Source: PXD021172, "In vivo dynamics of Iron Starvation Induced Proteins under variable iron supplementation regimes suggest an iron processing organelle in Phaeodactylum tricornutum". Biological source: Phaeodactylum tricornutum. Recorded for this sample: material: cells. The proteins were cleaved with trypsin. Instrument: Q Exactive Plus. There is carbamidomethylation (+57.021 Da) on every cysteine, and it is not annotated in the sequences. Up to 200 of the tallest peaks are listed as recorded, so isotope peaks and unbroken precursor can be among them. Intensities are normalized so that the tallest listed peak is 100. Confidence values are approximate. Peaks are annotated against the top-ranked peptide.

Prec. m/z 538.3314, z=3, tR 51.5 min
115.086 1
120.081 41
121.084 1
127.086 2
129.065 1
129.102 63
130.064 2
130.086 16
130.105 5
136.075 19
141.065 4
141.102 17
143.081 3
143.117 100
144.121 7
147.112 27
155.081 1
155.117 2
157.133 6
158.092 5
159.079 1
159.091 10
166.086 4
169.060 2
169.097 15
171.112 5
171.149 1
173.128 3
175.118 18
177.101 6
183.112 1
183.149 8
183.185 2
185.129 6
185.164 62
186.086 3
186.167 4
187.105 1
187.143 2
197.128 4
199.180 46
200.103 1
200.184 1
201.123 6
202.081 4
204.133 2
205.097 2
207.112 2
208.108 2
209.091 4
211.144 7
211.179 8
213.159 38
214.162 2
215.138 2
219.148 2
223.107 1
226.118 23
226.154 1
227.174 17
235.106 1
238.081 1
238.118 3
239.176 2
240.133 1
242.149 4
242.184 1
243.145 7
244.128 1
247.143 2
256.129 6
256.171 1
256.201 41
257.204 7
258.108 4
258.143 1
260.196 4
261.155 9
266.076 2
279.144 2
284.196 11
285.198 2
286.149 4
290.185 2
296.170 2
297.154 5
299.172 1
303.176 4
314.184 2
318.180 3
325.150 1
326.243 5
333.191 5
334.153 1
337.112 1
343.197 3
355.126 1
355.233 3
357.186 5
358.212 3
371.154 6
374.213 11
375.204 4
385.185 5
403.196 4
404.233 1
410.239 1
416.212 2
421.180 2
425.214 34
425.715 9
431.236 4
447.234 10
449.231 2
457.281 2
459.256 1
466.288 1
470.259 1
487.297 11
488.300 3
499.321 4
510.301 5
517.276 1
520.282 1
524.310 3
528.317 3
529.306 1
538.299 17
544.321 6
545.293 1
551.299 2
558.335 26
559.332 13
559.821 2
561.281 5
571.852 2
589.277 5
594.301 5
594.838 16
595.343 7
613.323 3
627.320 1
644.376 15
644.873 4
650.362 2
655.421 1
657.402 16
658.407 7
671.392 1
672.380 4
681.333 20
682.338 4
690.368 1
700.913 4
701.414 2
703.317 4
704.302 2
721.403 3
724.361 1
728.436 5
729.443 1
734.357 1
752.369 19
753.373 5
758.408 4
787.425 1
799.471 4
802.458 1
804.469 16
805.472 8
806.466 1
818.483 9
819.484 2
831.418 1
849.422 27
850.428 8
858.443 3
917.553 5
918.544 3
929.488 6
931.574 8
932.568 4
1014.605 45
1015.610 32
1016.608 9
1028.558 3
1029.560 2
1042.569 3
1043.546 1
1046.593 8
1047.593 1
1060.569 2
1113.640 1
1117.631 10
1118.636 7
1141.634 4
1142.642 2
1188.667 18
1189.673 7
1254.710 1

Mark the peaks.
147.112 [y1+], 260.196 [y2+], 499.321 [y5+], 655.421 [y6+], 818.483 [y7+], 931.574 [y8+], 466.288 [y8++], 1046.593 [y9+], 1117.631 [y10+], 1188.667 [y11+], 594.838 [y11++], 644.376 [y12++], 700.913 [y13++], 213.159 [b2+], 326.243 [b3+], 129.102 [y1-H2O+], 130.086 [y1-NH3+], 242.184 [y2-H2O+], 185.164 [a2+], 240.133 [internal PAA], 242.149 [internal VAA], 258.108 [internal AAD], 284.196 [internal LVA], 355.233 [internal LVAA], 136.075 [immonium Y], 130.105 [y1-H2O+ isotope], 186.167 [a2+ isotope], 214.162 [b2+ isotope], 285.198 [internal LVA isotope], 595.343 [y11++ isotope], 644.873 [y12++ isotope], 701.414 [y13++ isotope], 819.484 [y7+ isotope], 1047.593 [y9+ isotope], 1118.636 [y10+ isotope], 1189.673 [y11+ isotope]

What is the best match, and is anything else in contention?
VLLVAADIYRPAAIK (confidence 99%)
Apparently also in the isolation window: ILPASFWNK, 2+, precursor 538.30. Ions: 227.174 [b2+], 261.155 [y2+], 447.234 [y3+], 594.301 [y4+], 681.333 [y5+], 752.369 [y6+], 849.422 [y7+], 929.488 [b8+]